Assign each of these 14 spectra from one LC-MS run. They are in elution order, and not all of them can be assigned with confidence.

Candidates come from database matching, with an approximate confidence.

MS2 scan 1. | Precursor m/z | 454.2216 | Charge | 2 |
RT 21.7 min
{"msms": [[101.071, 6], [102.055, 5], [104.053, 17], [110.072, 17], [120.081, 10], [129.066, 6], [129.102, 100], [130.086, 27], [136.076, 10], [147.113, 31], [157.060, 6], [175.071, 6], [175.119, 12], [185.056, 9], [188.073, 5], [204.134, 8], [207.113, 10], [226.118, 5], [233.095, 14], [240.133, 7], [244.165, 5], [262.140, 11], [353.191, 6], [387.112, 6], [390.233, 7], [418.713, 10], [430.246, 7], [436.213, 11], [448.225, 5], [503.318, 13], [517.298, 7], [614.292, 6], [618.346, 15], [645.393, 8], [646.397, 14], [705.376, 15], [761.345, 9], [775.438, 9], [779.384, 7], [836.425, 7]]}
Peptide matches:
* [+27.9949]-SSSDLKDK (0.75)
* S[+27.9949]SSDLKDK (0.05)
* SS[+27.9949]SDLKDK (0.05)
What each peak is (best match):
ion	m/z
y1-H2O	129.102
y1	147.113
y1-NH3	130.086
y5	618.346
y6	705.376
y4	503.318
y2	262.140
b2-H2O	185.056
y3	390.233
a2	175.071
y6²⁺	353.191
b4-H2O	387.112

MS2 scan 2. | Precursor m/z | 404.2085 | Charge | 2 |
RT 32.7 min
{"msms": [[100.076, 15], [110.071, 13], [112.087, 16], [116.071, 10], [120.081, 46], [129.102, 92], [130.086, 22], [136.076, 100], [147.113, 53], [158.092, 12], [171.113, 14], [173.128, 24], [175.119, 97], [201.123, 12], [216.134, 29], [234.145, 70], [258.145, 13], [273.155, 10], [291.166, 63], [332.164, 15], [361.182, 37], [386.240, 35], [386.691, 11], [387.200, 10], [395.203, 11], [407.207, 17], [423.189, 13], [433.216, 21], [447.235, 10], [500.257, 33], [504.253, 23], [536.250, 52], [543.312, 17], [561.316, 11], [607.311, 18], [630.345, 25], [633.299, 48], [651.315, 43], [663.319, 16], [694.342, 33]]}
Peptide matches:
* GVFAGNSR (0.75)
What each peak is:
ion	m/z
y1	175.119
a2	129.102
b7	633.299
immonium F	120.081
y6	651.315
y5	504.253
y4	433.216
immonium R-NH3	112.087
y1-NH3	158.092
parent-H2O²⁺	395.203

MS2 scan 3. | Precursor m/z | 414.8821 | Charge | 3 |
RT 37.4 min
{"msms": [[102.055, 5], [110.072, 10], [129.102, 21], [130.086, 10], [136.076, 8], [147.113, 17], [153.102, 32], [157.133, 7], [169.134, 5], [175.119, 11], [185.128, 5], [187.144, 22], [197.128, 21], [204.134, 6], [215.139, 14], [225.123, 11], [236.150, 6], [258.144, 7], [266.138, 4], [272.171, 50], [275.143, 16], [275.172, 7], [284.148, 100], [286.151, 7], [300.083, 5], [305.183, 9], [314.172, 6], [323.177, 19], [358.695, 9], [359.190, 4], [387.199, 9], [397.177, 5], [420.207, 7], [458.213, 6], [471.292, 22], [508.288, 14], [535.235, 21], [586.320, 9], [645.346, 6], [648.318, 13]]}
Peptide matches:
* TLLAAGD[-18.0106]KDGDGK (0.15)
* TLLAAGDKD[-18.0106]GDGK (0.10)
* TLLAAGDKDGD[-18.0106]GK (0.10)
What each peak is (best match):
ion	m/z
a2	187.144
b2-H2O	197.128
y1-H2O	129.102
y1	147.113
b2	215.139
y1-NH3	130.086
y10²⁺	458.213
y2	204.134

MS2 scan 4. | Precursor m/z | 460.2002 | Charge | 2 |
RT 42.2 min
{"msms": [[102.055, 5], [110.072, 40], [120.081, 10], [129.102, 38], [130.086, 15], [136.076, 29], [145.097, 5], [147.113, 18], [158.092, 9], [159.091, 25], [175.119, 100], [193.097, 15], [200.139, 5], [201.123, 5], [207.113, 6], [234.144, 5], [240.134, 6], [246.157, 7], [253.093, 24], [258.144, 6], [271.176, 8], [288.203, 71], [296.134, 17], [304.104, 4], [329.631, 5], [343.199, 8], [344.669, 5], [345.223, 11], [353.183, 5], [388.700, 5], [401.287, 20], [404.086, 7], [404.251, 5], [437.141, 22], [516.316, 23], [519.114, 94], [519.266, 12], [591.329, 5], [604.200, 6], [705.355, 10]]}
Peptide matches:
* HDC[+47.9847]DLLR (0.90)
What each peak is:
ion	m/z
y1	175.119
b4	519.114
y2	288.203
immonium H	110.072
b2	253.093
y4	516.316
y3	401.287
y1-NH3	158.092
y2-NH3	271.176
b3	404.086

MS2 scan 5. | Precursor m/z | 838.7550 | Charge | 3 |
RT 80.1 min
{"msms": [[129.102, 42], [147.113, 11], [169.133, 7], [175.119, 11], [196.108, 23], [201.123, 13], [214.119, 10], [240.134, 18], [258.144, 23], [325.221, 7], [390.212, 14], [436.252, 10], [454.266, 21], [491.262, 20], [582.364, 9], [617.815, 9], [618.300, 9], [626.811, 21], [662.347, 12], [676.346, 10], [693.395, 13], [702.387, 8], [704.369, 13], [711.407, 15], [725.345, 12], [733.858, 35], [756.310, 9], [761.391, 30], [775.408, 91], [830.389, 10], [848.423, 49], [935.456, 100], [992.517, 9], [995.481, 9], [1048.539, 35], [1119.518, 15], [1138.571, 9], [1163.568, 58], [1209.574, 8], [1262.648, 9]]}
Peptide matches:
* [+27.9949]-KTPVKEPNSENVDISSGGGVTGWK (0.60)
* KT[+27.9949]PVKEPNSENVDISSGGGVTGWK (0.15)
* K[+27.9949]TPVKEPNSENVDISSGGGVTGWK (0.10)
What each peak is (best match):
ion	m/z
y10	935.456
y12	1163.568
y9	848.423
a1	129.102
y11	1048.539
b13²⁺	733.858
y8	761.391
b2	258.144
b11²⁺	626.811
b4	454.266
y4	491.262
b2-H2O	240.134
b6	711.407
y3	390.212
internal IS	201.123
y7	704.369
b6-H2O	693.395
b13-NH3²⁺	725.345
y1	147.113
b4-H2O	436.252
internal NV	214.119
b12²⁺	676.346
b10	1138.571
b11-NH3²⁺	618.300
b5	582.364
internal PVK	325.221

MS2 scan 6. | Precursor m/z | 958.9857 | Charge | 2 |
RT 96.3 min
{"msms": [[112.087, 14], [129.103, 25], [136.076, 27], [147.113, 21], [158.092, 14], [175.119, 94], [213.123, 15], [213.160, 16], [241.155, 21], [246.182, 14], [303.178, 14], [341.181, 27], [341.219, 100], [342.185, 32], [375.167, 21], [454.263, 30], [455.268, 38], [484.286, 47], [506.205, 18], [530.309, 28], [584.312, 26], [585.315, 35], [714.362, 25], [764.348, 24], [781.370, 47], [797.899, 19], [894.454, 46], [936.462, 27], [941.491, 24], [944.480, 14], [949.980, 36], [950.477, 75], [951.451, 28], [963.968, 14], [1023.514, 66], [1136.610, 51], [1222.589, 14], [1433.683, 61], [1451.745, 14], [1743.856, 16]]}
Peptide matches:
* [+27.9949]-VLSRPNAQELPSMYQR (0.80)
* VLS[+27.9949]RPNAQELPSMYQR (0.05)
What each peak is (best match):
ion	m/z
y1	175.119
parent-NH3²⁺	950.477
b9	1023.514
y12	1433.683
b10	1136.610
y6	781.370
b4	484.286
y7	894.454
parent-H2O²⁺	949.980
immonium Y	136.076
y6-NH3	764.348
b2	241.155
a2	213.160
immonium R-NH3	112.087
y1-NH3	158.092
y2	303.178
b13	1451.745
y10	1222.589

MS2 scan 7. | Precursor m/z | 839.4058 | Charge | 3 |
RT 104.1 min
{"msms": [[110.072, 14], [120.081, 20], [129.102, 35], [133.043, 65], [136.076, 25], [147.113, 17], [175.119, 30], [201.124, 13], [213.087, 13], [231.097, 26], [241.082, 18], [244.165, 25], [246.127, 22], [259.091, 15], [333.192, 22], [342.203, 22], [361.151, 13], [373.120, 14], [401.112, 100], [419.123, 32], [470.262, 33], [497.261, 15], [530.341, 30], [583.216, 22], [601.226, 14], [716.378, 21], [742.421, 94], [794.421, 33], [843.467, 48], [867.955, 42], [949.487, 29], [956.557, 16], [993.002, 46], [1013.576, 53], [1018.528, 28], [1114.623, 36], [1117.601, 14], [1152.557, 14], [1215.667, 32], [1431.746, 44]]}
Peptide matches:
* EEC[+57.0215]LSYFGVSETTGLTPDQVKR (0.99)
What each peak is:
ion	m/z
b3-H2O	401.112
y6	742.421
immonium C(cam)	133.043
y9	1013.576
y7	843.467
y18²⁺	993.002
y13	1431.746
y16²⁺	867.955
y10	1114.623
y8-NH3²⁺	470.262
y15²⁺	794.421
y11	1215.667
b3	419.123
y1	175.119
y4	530.341
y17²⁺	949.487
a2	231.097
immonium Y	136.076
y13²⁺	716.378
immonium F	120.081
b2-H2O	241.082
y8	956.557
b2	259.091
b5-H2O	601.226
internal PD	213.087
internal LS	201.124
internal C[+57.0215]LS	361.151

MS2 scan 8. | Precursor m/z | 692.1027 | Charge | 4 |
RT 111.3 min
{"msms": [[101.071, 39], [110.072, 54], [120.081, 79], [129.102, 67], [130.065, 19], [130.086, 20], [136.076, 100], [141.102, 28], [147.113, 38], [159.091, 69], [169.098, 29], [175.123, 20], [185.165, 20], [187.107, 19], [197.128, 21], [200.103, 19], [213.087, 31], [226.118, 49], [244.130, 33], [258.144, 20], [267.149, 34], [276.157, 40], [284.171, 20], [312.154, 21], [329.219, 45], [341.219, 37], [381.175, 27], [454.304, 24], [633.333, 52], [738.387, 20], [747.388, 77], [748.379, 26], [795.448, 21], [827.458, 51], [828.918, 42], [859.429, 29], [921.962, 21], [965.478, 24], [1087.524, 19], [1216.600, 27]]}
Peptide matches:
* VSGLPAPDVSWYLN[+0.9840]GRPVQSDELHK (0.90)
What each peak is:
ion	m/z
immonium Y	136.076
y13²⁺	747.388
immonium W	159.091
y1-H2O	129.102
immonium H	110.072
y11²⁺	633.333
b3-H2O	226.118
y14²⁺	828.918
immonium Q	101.071
y1	147.113
y2-NH3	267.149
b3	244.130
internal PD	213.087
b2-H2O	169.098
internal PAPD	381.175
y16²⁺	965.478
internal PV	197.128
y15²⁺	921.962
internal PDV	312.154
y13-H2O²⁺	738.387
y2	284.171
y1-NH3	130.086
internal SGL	258.144
b2	187.107

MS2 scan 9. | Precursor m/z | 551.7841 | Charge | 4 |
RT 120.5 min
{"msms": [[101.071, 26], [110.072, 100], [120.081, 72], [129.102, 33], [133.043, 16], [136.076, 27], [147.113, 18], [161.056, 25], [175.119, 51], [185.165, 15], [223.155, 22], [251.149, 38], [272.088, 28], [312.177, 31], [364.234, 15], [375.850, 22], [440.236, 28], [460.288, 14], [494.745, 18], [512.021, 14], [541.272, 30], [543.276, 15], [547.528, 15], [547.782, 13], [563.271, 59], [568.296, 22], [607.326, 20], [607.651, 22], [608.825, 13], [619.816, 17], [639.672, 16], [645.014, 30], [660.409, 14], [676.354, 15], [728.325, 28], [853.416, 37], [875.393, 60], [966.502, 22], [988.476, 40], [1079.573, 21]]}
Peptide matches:
* [+27.9949]-DQLRPSQLLHLFC[+57.0215]QQHR (0.80)
What each peak is:
ion	m/z
immonium H	110.072
immonium F	120.081
y6	875.393
y8²⁺	563.271
y1	175.119
y7	988.476
internal LH	251.149
b7	853.416
y2	312.177
y15³⁺	645.014
b4	541.272
b2	272.088
y3	440.236
y5	728.325
immonium Q	101.071
internal LH-CO	223.155
y8³⁺	375.850
b8	966.502
y4	568.296
y14³⁺	607.326
y7²⁺	494.745
y9²⁺	619.816
immonium C(cam)	133.043
y10²⁺	676.354
internal LLH	364.234
parent-NH3⁴⁺	547.528
parent-NH3⁴⁺+i	547.782
b10²⁺	608.825

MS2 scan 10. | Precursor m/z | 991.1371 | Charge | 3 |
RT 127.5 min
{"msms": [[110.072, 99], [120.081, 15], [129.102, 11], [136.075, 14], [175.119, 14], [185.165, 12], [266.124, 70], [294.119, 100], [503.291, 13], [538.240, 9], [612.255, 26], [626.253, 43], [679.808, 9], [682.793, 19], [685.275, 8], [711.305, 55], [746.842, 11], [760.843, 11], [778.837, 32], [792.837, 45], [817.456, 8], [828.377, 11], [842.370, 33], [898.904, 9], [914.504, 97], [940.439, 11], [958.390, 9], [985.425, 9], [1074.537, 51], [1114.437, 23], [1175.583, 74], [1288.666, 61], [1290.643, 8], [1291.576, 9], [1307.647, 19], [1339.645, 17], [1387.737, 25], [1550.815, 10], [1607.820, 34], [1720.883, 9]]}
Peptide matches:
* [+27.9949]-AGHPFM[+15.9949]WNEHLGYVLTC[+57.0215]PSNLGTGLR (0.85)
What each peak is:
ion	m/z
b3	294.119
immonium H	110.072
y9	914.504
y11	1175.583
a3	266.124
y12	1288.666
b12²⁺	711.305
y10	1074.537
b13²⁺	792.837
b10²⁺	626.253
y15	1607.820
b14²⁺	842.370
y13	1387.737
b9	1114.437
y23-CH4SO²⁺	1307.647
b11²⁺	682.793
y23²⁺	1339.645
immonium F	120.081
y1	175.119
immonium Y	136.075
y5	503.291
b16-H2O²⁺	940.439
b5	538.240
b6	685.275
y8	817.456

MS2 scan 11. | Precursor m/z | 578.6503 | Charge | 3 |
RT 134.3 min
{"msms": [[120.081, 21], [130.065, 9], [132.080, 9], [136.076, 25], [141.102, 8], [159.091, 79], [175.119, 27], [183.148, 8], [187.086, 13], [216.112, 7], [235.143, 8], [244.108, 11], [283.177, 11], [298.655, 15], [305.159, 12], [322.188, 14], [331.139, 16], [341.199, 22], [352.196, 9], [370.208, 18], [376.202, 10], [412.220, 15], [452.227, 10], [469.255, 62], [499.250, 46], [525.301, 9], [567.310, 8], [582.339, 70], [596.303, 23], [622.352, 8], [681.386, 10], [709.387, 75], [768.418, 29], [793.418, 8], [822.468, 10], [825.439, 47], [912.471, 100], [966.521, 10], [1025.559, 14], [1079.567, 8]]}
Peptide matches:
* [+57.0215]-SPKEPLISGWLFFR (0.60)
* SPK[+57.0215]EPLISGWLFFR (0.15)
What each peak is (best match):
ion	m/z
y7	912.471
immonium W	159.091
b6	709.387
y4	582.339
y3	469.255
y6	825.439
b4	499.250
y5	768.418
y1	175.119
b5	596.303
immonium F	120.081
b3	370.208
internal SGW	331.139
b5²⁺	298.655
y8	1025.559
y2	322.188
y2-NH3	305.159
internal GW	244.108
b9	966.521
b7	822.468
y3-NH3	452.227
y5-NH3²⁺	376.202
b3-H2O	352.196
internal GW-CO	216.112

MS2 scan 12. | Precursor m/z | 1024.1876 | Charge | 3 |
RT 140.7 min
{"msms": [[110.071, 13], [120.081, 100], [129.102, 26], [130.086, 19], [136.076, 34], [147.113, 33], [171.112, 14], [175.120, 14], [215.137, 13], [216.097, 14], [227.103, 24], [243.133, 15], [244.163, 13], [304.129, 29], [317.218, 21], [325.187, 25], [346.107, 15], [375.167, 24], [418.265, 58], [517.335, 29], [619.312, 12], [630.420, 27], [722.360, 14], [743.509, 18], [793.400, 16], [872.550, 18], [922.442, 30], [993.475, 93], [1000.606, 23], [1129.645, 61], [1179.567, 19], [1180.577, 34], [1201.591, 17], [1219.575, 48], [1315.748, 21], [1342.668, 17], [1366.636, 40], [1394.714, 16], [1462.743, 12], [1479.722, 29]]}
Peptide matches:
* [+27.9949]-QFAPIHAEAPEFIEM[+15.9949]SVEQEILVTGIK (0.90)
What each peak is:
ion	m/z
immonium F	120.081
b9	993.475
y10	1129.645
y4	418.265
b11	1219.575
b12	1366.636
y1	147.113
b8	922.442
b13	1479.722
y5	517.335
b2	304.129
y6	630.420
y1-H2O	129.102
b3	375.167
internal PE	227.103
y9	1000.606
y3	317.218
y12	1315.748
y1-NH3	130.086
y7	743.509
y8	872.550
b7	793.400
internal IE	243.133
b6	722.360
internal GI	171.112
internal IE-CO	215.137
immonium H	110.071

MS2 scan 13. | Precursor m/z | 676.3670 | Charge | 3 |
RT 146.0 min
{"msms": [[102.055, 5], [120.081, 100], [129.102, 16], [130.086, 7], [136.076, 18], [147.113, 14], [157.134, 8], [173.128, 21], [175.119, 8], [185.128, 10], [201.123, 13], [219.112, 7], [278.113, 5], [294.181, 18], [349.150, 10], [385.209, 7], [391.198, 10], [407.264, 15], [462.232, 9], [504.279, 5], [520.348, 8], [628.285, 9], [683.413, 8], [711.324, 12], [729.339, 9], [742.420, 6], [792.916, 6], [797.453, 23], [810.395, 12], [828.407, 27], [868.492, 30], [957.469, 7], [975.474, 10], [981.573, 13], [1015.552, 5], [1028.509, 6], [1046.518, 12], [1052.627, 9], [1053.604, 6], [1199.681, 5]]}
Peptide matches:
* [+27.9949]-KLDQDTVFALANYILFK (0.70)
What each peak is:
ion	m/z
immonium F	120.081
y7	868.492
b7	828.407
y6	797.453
internal TV-CO	173.128
y2	294.181
immonium Y	136.076
a1	129.102
y3	407.264
y1	147.113
y8	981.573
internal TV	201.123
b6-H2O	711.324
b9	1046.518
b7-H2O	810.395
internal AL	185.128
internal NYI	391.198
b8	975.474
internal ANY	349.150
b6	729.339
internal LANY	462.232
internal AL-CO	157.134
y5	683.413
y4	520.348
b8-H2O	957.469
y1-NH3	130.086
b3	385.209
internal FA	219.112
b9-H2O	1028.509
y10	1199.681
internal NYIL	504.279
internal NY	278.113

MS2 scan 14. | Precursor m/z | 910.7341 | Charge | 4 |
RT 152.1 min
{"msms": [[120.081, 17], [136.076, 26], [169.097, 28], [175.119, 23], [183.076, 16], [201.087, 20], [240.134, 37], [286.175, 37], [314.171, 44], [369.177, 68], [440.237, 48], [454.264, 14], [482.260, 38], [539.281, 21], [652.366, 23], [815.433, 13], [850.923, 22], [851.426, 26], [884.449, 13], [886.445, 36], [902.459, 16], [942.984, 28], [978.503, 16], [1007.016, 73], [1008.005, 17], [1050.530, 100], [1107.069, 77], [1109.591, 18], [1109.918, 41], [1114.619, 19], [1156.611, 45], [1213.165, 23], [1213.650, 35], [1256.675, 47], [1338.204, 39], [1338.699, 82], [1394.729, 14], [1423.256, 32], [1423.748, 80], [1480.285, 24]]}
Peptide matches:
* [+27.9949]-TALPAAELGLYSLVLSGALAYAGRGLLEASQDGAHR (0.80)
* T[+27.9949]ALPAAELGLYSLVLSGALAYAGRGLLEASQDGAHR (0.05)
What each peak is (best match):
ion	m/z
y21²⁺	1050.530
y26²⁺+i	1338.699
y28²⁺+i	1423.748
y22²⁺	1107.069
y20²⁺	1007.016
internal PAAE	369.177
y4	440.237
y25²⁺	1256.675
y23²⁺	1156.611
b3	314.171
y33³⁺+i	1109.918
y26²⁺	1338.204
b5	482.260
internal PAA	240.134
a3	286.175
y17²⁺	886.445
b25-H2O²⁺	1213.650
y28²⁺	1423.256
y18²⁺	942.984
internal PA	169.097
immonium Y	136.076
y16²⁺+i	851.426
y1	175.119
y24²⁺	1213.165
y16²⁺	850.923
internal PAAELG	539.281
b2	201.087
y33³⁺	1109.591
b2-H2O	183.076
y19²⁺	978.503
y27²⁺	1394.729
a5	454.264

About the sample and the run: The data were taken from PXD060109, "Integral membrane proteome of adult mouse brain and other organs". Source species: Mus musculus. The sample: genotype: wild type; material: skeletal muscle; extract: integral membrane fraction (carbonate-extracted); time: adult. The proteins had been digested by trypsin.